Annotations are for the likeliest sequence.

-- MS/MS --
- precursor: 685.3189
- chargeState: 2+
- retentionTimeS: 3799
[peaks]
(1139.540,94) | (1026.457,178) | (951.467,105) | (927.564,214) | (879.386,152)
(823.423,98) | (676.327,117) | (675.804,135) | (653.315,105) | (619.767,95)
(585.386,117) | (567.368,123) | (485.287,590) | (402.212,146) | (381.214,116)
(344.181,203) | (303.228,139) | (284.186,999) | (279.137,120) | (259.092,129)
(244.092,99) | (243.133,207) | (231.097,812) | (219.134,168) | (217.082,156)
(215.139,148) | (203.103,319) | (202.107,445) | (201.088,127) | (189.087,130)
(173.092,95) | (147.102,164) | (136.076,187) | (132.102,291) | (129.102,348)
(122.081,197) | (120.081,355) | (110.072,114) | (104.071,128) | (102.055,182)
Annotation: 132.102: y1, 879.386: y7, 1026.457: y8, 1139.540: y9, 231.097: b2, 344.181: b3, 619.767: b10++, 243.133: y2-H2O, 203.103: a2, 653.315: parent-CH4SO++, 102.055: Imm-E, 120.081: Imm-F
Best match: TELFM[+15.9949]DNKNEL
Estimated confidence: high
PTMs: oxidation on M5
Theoretical neutral mass: 1368.6231 Da
Precursor mass error: +0.1 ppm
Bonds covered: 4 of 10
Protein: Kinesin-like protein KIF11 (KIF11, P52732)
Residues: 437-447
Precursor neutral mass: 1368.623 Da

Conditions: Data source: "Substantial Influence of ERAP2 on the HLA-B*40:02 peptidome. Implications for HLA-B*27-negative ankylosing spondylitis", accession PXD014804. Biological source: Homo sapiens. Sample conditions: strain: HMy2.C1R transfected with HLA-B*40:02; material: B lymphoblastoid cells; extract: HLA class I-bound peptides (W6/32 immunoaffinity, acid elution). These peptides were analyzed without prior protease digestion. MS instrument: Q Exactive | fragmentation: HCD.